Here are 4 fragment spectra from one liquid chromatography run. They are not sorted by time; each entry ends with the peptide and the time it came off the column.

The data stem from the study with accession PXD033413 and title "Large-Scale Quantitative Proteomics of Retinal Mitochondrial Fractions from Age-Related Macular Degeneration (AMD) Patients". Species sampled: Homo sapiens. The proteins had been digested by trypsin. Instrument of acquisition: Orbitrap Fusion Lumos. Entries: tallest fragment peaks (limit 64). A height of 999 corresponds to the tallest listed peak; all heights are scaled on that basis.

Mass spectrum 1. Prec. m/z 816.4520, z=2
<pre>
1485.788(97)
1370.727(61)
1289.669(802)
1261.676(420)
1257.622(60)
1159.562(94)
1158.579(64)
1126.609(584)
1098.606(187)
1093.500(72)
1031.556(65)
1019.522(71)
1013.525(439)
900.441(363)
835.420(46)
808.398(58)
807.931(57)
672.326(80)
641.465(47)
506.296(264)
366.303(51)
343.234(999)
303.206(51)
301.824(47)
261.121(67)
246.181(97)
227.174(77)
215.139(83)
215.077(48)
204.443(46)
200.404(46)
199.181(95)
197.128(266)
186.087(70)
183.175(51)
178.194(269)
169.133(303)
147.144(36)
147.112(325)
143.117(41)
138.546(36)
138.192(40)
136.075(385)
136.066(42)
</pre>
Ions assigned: Imm-Y (136.075) | a2 (143.117) | y1 (147.112) | int. PV-CO (169.133) | int. PV (197.128) | int. LL-CO (199.181) | int. LT (215.139) | int. LL (227.174) | y2 (246.181) | int. YP (261.121) | y3 (343.234) | y4 (506.296) | b6 (672.326) | b8 (900.441) | b9 (1013.525) | a10 (1098.606) | b10 (1126.609) | a11 (1261.676) | b11 (1289.669) | b13 (1485.788)
Assignment: GLTERDVELLYPVK
Match probability: 99%
Retention time: 122.8 min

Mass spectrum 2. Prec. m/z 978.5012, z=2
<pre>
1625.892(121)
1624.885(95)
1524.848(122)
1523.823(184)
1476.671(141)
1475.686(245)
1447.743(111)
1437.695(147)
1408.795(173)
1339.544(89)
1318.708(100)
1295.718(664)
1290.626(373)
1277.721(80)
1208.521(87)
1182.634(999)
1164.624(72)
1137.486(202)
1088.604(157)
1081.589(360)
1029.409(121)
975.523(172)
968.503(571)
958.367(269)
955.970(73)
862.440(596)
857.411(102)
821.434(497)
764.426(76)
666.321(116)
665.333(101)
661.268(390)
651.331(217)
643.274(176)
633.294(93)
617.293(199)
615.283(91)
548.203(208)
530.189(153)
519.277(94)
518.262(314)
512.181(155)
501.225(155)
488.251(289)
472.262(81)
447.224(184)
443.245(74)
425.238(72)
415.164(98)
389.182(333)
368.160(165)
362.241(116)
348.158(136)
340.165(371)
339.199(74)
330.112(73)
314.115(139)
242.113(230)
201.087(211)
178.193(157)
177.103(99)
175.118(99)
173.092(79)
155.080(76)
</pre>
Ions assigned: a2 (173.092) | b2 (201.087) | b3-H2O (314.115) | y3 (362.241) | b4-H2O (415.164) | b5-H2O (530.189) | b5 (548.203) | b6-H2O (643.274) | y6 (651.331) | y8 (821.434) | b8-H2O (857.411) | y9 (968.503) | y10 (1081.589) | y11-H2O (1164.624) | y11 (1182.634) | y12-H2O (1277.721) | y12 (1295.718) | y13 (1408.795) | y14 (1523.823) | y15 (1624.885) | y15 isotope (1625.892)
Assignment: EAMTDIITLFGLSSN(deam)SKK
Match probability: 90%
Retention time: 138.0 min

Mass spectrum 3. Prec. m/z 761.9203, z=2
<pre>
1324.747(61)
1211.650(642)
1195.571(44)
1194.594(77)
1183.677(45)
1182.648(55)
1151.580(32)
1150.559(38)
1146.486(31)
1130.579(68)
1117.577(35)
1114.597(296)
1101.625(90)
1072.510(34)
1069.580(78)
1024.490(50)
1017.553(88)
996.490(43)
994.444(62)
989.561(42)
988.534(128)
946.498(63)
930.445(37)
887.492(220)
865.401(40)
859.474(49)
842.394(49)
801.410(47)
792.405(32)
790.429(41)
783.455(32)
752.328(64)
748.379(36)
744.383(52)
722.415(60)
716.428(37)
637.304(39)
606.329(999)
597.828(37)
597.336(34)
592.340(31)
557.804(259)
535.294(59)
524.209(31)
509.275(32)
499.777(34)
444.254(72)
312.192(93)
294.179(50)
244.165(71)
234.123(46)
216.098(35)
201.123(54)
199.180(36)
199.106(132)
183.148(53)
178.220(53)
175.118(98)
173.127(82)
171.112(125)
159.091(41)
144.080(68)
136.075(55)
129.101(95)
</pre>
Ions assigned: a2 (171.112) | int. SL-CO (173.127) | y1 (175.118) | b2 (199.106) | int. SL (201.123) | b3-H2O (294.179) | b3 (312.192) | y9²⁺ (509.275) | y10²⁺ (557.804) | y11²⁺ (606.329) | int. PPASHF (637.304) | y6 (722.415) | b8 (801.410) | y7 (859.474) | y8 (946.498) | y9 (1017.553) | y10 (1114.597) | b11-H2O (1130.579) | y11 (1211.650) | y12 (1324.747)
Assignment: TPIPPASHFSLSLR
Match probability: 99%
Retention time: 74.9 min

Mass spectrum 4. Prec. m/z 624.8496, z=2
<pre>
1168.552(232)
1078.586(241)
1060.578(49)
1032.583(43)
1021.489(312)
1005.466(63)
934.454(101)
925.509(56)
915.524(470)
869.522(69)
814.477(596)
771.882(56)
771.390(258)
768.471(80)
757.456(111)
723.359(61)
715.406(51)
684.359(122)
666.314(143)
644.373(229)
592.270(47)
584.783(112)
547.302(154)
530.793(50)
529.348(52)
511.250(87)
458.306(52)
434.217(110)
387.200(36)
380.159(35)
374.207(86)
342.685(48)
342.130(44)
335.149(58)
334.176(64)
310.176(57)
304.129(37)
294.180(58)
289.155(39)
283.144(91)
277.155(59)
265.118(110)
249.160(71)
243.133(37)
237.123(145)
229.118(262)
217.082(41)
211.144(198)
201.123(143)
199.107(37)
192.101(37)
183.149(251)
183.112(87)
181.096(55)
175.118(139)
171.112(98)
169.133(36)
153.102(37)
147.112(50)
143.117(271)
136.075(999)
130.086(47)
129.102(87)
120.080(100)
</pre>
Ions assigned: Imm-Y (136.075) | a2 (143.117) | b2-H2O (153.102) | b2 (171.112) | y1 (175.118) | int. LS(fo)-CO (201.123) | int. LS(fo) (229.118) | int. YT-CO (237.123) | int. IY-CO (249.160) | int. YT (265.118) | int. IY (277.155) | b3 (334.176) | y4 (458.306) | y5 (529.348) | y10-H2O²⁺ (530.793) | y6 (644.373) | y7 (757.456) | y8 (814.477) | y9 (915.524) | y10-H2O (1060.578) | y10 (1078.586)
Assignment: GIYTGLS(fo)AGLLR
Match probability: 90%
Retention time: 100.9 min